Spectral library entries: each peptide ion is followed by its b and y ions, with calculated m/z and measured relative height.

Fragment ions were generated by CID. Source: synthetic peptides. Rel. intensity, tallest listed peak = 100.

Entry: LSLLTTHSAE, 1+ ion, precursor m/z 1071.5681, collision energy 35
427.292 [3] [b4]; 443.188 [38] [y4]; 544.236 [21] [y5]; 645.284 [21] [y6]; 758.368 [17] [y7];
766.446 [60] [b7]; 853.478 [100] [b8]; 871.452 [24] [y8]; 924.515 [100] [b9]; 958.484 [2] [y9]

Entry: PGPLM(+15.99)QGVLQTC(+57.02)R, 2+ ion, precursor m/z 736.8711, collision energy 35
252.134 [3] [b3]; 335.150 [10] [y2]; 365.218 [10] [b4]; 436.197 [33] [y3]; 512.254 [10] [b5];
554.766 [3] [y9++]; 564.256 [43] [y4]; 640.312 [10] [b6]; 659.834 [100] [y11++]; 677.340 [73] [y5];
688.345 [27] [y12++]; 697.334 [10] [b7]; 776.408 [20] [y6]; 796.402 [20] [b8]; 833.430 [77] [y7];
909.486 [20] [b9]; 961.488 [67] [y8]; 1037.545 [13] [b10]; 1108.524 [27] [y9]; 1221.608 [3] [y10]

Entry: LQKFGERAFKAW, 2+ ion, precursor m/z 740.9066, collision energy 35
242.150 [6] [b2]; 276.134 [4] [y2]; 370.245 [2] [b3]; 404.229 [6] [y3]; 482.754 [12] [y8++];
517.313 [10] [b4]; 539.296 [5] [b9++]; 551.298 [4] [y4]; 556.288 [4] [y9++]; 574.335 [3] [b5];
603.343 [51] [b10++]; 620.335 [44] [y10++]; 622.335 [4] [y5]; 638.862 [100] [b11++]; 684.365 [7] [y11++];
703.377 [6] [b6]; 778.436 [10] [y6]; 859.478 [5] [b7]; 907.478 [5] [y7]; 930.516 [8] [b8];
964.500 [32] [y8]; 1077.584 [21] [b9]; 1111.568 [34] [y9]; 1205.679 [7] [b10]; 1239.663 [16] [y10];
1276.716 [1] [b11]

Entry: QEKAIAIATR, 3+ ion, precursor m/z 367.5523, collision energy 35
230.648 [39] [y4++]; 266.166 [14] [y5++]; 276.167 [25] [y2]; 285.666 [7] [b5++]; 321.184 [25] [b6++];
347.204 [100] [y3]; 377.727 [18] [b7++]; 413.245 [7] [b8++]; 460.288 [36] [y4]; 531.325 [14] [y5];
570.325 [11] [b5]; 641.362 [21] [b6]

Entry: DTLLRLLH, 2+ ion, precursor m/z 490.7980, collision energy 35
156.077 [23] [y1]; 217.082 [4] [b2]; 269.161 [4] [y2]; 269.677 [1] [y4++]; 300.179 [1] [b5++];
326.219 [3] [y5++]; 330.166 [4] [b3]; 382.245 [20] [y3]; 413.263 [16] [b7++]; 433.285 [53] [y7++];
443.250 [7] [b4]; 538.346 [14] [y4]; 599.351 [8] [b5]; 651.430 [20] [y5]; 712.435 [13] [b6];
764.514 [13] [y6]; 825.519 [100] [b7]

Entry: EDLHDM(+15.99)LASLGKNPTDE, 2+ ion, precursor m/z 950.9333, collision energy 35
461.188 [30] [y4]; 495.220 [3] [b4]; 571.263 [2] [b10++]; 575.231 [13] [y5]; 610.247 [7] [b5];
646.314 [2] [y12++]; 703.326 [8] [y6]; 720.843 [7] [b13++]; 757.282 [5] [b6]; 760.347 [33] [y7];
769.369 [5] [b14++]; 772.357 [13] [y14++]; 819.893 [11] [b15++]; 828.898 [67] [y15++]; 870.366 [10] [b7];
873.431 [13] [y8]; 877.407 [100] [b16++]; 886.412 [18] [y16++]; 941.403 [18] [b8]; 960.463 [13] [y9];
1028.435 [7] [b9]; 1031.500 [11] [y10]; 1141.519 [11] [b10]; 1144.584 [7] [y11]; 1198.541 [8] [b11];
1291.620 [8] [y12]; 1326.636 [13] [b12]; 1406.647 [8] [y13]; 1440.679 [11] [b13]

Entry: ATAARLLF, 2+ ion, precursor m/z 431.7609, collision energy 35
166.086 [52] [y1]; 173.092 [18] [b2]; 244.129 [2] [b3]; 279.170 [8] [y2]; 292.679 [1] [b6++];
315.166 [2] [b4]; 345.719 [9] [y6++]; 349.221 [34] [b7++]; 392.254 [4] [y3]; 396.242 [7] [y7++];
471.267 [6] [b5]; 548.355 [6] [y4]; 584.352 [10] [b6]; 619.393 [14] [y5]; 690.430 [59] [y6];
697.436 [100] [b7]

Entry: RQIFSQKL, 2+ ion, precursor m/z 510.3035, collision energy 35
260.197 [15] [y2]; 285.167 [4] [b2]; 316.679 [1] [b5++]; 388.255 [1] [y3]; 398.251 [21] [b3];
444.756 [8] [b7++]; 475.287 [6] [y4]; 545.319 [34] [b4]; 622.356 [4] [y5]; 632.352 [20] [b5];
760.410 [100] [b6]; 863.499 [2] [y7]; 888.505 [10] [b7]

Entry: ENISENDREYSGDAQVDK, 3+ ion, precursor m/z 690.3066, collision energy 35
244.093 [6] [b2]; 262.140 [5] [y2]; 357.177 [5] [b3]; 361.208 [4] [y3]; 410.196 [7] [y8++];
444.209 [2] [b4]; 489.267 [4] [y4]; 491.727 [8] [y9++]; 544.236 [3] [b9++]; 556.249 [2] [y10++];
560.304 [7] [y5]; 625.768 [7] [b10++]; 634.299 [8] [y11++]; 669.284 [5] [b11++]; 675.331 [7] [y6];
732.352 [36] [y7]; 748.834 [35] [y13++]; 802.321 [1] [b7]; 813.356 [19] [y14++]; 819.384 [49] [y8];
856.872 [100] [y15++]; 904.390 [2] [b16++]; 913.414 [19] [y16++]; 982.448 [10] [y9]; 1111.490 [2] [y10]